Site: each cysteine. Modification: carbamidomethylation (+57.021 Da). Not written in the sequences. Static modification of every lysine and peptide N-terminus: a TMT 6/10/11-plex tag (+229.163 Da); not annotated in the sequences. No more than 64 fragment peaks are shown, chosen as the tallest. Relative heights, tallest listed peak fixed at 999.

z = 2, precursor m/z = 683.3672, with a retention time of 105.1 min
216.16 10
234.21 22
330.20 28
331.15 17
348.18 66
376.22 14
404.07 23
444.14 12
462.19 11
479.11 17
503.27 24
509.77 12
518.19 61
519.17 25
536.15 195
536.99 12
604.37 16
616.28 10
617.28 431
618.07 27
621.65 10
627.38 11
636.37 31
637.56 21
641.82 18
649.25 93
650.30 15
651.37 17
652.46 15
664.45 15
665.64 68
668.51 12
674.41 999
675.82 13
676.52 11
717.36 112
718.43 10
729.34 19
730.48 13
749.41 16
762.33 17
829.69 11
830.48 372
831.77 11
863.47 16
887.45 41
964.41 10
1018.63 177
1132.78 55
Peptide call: TATTLIGMNTN
Est. probability: 99%
Mods: only the fixed ones
Calculated mass: 1364.7173 Da
Explained intensity: 70%
Protein's organism: Paratrimastix pyriformis
Observed mass: 1364.720 Da
Peptide ends: one end was not made by the enzyme
Fragment annotation: 234.21 y2; 330.20 y3-H2O; 348.18 y3; 503.27 b3; 518.19 y5-H2O; 536.15 y5; 536.99 y5 13C; 649.25 y6; 650.30 y6 13C; 674.41 precursor-H2O++; 717.36 b5; 718.43 b5 13C; 830.48 b6; 887.45 b7; 1018.63 b8; 1132.78 b9

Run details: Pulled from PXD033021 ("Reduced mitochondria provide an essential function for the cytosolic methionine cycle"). The biological source of the sample is Paratrimastix pyriformis. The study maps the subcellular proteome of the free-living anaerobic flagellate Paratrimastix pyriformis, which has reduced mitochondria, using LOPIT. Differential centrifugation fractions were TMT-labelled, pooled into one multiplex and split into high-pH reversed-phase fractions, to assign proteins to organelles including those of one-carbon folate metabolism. Recorded for this sample: material: cells; tmt channels: differential centrifugation subcellular fractions (LOPIT). The enzyme used for digestion was trypsin. Instrument and fragmentation method: Orbitrap Fusion, CID. Low-resolution MS/MS; allow 0.5 m/z on fragment masses.